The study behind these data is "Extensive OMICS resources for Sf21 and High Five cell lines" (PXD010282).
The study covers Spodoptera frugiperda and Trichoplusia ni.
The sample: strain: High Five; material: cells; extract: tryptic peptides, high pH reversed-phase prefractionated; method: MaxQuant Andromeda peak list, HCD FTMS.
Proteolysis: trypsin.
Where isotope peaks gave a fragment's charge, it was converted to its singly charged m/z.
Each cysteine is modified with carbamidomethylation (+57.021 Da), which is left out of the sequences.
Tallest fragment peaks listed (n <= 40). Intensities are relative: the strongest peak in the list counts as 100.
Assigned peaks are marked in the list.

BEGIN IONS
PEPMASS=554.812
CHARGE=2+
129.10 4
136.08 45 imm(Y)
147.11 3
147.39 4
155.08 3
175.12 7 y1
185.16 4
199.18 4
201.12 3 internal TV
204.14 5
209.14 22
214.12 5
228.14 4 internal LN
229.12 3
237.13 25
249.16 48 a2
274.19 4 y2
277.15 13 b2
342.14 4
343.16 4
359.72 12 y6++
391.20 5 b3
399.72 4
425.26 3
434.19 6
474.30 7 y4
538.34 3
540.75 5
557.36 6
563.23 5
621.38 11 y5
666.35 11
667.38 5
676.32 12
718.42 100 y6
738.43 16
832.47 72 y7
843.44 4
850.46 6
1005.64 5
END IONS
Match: YLNPFTVVR
Probability correct: 99%
Next best: nothing close
PTMs: none
Intensity explained: 65%
Bond coverage: 6 of 8
From protein: Seipin (LOC113505082, A0A7E5WTB1)
Location: 9-17
Species: Trichoplusia ni
Residues the ladder does not order: Y1-L2, T6-V7